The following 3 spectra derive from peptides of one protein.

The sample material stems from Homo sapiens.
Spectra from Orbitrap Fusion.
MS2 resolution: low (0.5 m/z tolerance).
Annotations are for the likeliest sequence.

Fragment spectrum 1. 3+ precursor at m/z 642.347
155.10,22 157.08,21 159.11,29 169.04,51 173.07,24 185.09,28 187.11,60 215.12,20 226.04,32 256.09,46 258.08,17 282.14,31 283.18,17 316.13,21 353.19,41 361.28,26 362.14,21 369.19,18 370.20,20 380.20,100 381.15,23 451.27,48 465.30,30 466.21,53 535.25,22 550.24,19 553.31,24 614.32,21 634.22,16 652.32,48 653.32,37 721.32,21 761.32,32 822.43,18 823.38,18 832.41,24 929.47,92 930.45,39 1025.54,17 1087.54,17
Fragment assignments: 155.10 y1 +K(+8.01) | 283.18 y2 +Q | 380.20 y3 +P | 451.27 y4 +A | 226.04 y4 2+ | 614.32 y5 +Y | 761.32 y6 +F | 832.41 y7 +A | 929.47 y8 +P | 465.30 y8 2+ | 1087.54 y10 +SA | 185.09 b2 +PS | 282.14 b3 +P | 353.19 b4 +A | 466.21 b5 +I | 553.31 b6 +S | 652.32 b7 +V | 370.20 b8 2+ +S | 157.08 a2 | 535.25 b6-H2O or y10-H2O 2+ | 721.32 b8-H2O or y14-H2O 2+ | 822.43 y16 2+ or b17 2+ | 381.15 y3 M+1 | 930.45 y8 M+1
Best hit: PSPAISVSVSAPAFYAPQK(+8.01) [99%]

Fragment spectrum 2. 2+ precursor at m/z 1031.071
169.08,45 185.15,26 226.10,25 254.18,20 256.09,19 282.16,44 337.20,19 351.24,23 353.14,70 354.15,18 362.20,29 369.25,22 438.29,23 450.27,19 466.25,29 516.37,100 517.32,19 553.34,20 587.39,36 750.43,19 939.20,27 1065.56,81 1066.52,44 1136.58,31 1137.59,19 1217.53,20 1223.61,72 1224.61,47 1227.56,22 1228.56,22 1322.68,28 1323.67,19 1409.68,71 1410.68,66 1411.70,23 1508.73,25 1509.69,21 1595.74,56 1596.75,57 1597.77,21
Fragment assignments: 516.37 y4 | 587.39 y5 +A | 750.43 y6 +Y | 1065.56 y9 +PAF | 1136.58 y10 +A | 1223.61 y11 +S | 1322.68 y12 +V | 1409.68 y13 +S | 1508.73 y14 +V | 1595.74 y15 +S | 939.20 y18 2+ +PAI | 185.15 b2 +PS | 282.16 b3 +P | 353.14 b4 +A | 466.25 b5 +I | 553.34 b6 +S | 254.18 a3 | 438.29 a5 | 354.15 b4 M+1 | 517.32 y4 M+1 | 1066.52 y9 M+1 | 1137.59 y10 M+1 | 1224.61 y11 M+1 | 1323.67 y12 M+1 | 1410.68 y13 M+1 | 1509.69 y14 M+1 | 1596.75 y15 M+1
Best hit: PSPAISVSVSAPAFYAPQK(+8.01)K(+8.01) [99%]

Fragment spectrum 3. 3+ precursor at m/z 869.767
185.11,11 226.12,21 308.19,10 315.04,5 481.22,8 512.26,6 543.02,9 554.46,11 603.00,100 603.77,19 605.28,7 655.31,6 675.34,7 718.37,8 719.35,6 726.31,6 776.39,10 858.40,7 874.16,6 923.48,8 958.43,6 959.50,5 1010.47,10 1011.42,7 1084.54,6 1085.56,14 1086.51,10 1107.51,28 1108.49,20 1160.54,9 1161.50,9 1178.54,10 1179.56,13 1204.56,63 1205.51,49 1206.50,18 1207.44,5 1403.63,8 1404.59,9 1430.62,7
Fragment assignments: 185.11 y1 +R(+10.01) | 512.26 y4 +AQQ | 675.34 y5 +Y | 776.39 y6 +T | 923.48 y7 +F | 1010.47 y8 +S | 1107.51 y9 +P | 554.46 y9 2+ | 1204.56 y10 +P | 603.00 y10 2+ | 308.19 b3 +LGH | 605.28 b6 +PEA | 718.37 b7 +L | 1178.54 b13 | 1403.63 b15 +PQ | 858.40 b9-H2O | 1160.54 b13-H2O | 1011.42 y8 M+1 | 1108.49 y9 M+1 | 1205.51 y10 M+1 | 1404.59 b15 M+1
Best hit: LGHPEALSAGTGSPQPPSFTYAQQR(+10.01) [99%]

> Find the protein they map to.
Zyxin (ZYX, Q15942).

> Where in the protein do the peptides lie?
PSPAISVSVSAPAFYAPQK (6-24), PSPAISVSVSAPAFYAPQKK (6-25), LGHPEALSAGTGSPQPPSFTYAQQR (296-320).

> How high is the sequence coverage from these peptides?
Sequence coverage is 8% (45 of 572 residues).